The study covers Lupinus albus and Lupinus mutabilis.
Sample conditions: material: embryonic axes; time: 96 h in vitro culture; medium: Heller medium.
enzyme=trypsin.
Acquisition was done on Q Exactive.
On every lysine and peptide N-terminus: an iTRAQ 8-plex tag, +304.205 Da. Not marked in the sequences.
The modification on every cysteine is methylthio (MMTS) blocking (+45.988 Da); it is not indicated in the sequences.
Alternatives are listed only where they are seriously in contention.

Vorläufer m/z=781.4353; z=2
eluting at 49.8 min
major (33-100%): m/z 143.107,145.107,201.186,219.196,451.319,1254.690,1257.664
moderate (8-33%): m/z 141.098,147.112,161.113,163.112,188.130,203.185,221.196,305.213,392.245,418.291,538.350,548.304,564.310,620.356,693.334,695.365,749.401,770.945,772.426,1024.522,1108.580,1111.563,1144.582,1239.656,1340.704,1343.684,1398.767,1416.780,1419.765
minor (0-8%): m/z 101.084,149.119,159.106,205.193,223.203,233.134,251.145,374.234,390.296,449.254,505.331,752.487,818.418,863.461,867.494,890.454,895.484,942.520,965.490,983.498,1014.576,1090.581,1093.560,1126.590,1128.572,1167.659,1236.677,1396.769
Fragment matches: y_1 = 451.319 | y_2 = 538.350 | y_6 = 1014.576 | b_2 = 548.304 | b_3 = 695.365 | b_5 = 895.484 | b_6 = 1024.522 | b_7 = 1111.563 | y_7-17 = 1126.590 | b_7-18 = 1093.560 | p-18^2 = 772.426 | intact tag = 305.213
Potential peptides:
1. NEFSLESK [good, 90%]
Modified residues: only the fixed ones | Mass error: -3.1 ppm | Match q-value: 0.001 | Precursor neutral mass: 1560.856 Da